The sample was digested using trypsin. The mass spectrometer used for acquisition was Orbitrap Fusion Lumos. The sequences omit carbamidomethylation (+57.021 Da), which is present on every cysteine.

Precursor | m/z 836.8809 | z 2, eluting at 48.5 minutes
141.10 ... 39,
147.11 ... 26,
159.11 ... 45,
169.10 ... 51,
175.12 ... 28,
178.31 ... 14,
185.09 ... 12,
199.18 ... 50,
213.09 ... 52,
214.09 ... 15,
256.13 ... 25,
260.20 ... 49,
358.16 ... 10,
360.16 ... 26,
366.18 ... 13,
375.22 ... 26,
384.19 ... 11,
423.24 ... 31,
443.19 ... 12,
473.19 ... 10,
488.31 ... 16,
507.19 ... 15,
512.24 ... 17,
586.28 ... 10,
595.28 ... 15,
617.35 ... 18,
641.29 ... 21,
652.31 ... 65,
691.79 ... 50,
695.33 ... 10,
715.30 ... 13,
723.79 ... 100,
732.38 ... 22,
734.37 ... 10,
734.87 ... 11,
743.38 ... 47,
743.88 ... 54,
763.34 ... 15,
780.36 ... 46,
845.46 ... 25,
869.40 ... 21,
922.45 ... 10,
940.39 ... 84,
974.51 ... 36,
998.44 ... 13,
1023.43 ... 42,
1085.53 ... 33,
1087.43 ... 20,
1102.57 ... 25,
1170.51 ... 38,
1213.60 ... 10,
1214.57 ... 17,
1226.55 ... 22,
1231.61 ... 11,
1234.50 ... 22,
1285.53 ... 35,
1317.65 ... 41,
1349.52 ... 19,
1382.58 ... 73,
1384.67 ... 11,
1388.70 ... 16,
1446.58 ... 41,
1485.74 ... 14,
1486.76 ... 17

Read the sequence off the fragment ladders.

The neutral mass is 1671.747 Da for the 2+ precursor at m/z 836.8809.

The y-ion series, read from the C-terminus, with a start of 19.018 (water plus a proton):
y1 175.12: +156.10 = R
y3 423.24: +248.12 = possibly F + T (order not shown)
y5 595.28: +172.04 = possibly D + G (order not shown)
y6 652.31: +57.03 = G
y7 780.36: +128.05 = Q
y8 940.39: +160.03 = C(+57.02)
y9 1087.43: +147.04 = M(+15.99)
y10 1234.50: +147.07 = F
y11 1349.52: +115.02 = D
y12 1446.58: +97.06 = P
Last y ion to whole peptide (MH+): 226.17 = a gap consistent with L/I + L/I

Combined: {226.17}PDFM(+15.99)CQG{172.04}{248.12}R. These steps give only the mass of each gap.

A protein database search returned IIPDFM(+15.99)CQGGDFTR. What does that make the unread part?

226.17: II, 226.168 by calculation
172.04: GD, 172.048 by calculation
248.12: FT, 248.116 by calculation
Its calculated mass is 1671.739 Da, and the precursor gives 1671.747.

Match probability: 0.99
What each peak is: 175.12 is y1 | 199.18 is a2 | 360.16 is int PDF | 423.24 is y3 | 507.19 is int PDFM(+15.99) | 595.28 is y5 | 652.31 is y6 | 691.79 is y12-CH4SO^2 | 723.79 is y12^2 | 763.34 is y7-NH3 | 780.36 is y7 | 940.39 is y8 | 1023.43 is y9-CH4SO | 1087.43 is y9 | 1170.51 is y10-CH4SO | 1234.50 is y10 | 1285.53 is y11-CH4SO | 1349.52 is y11 | 1382.58 is y12-CH4SO | 1446.58 is y12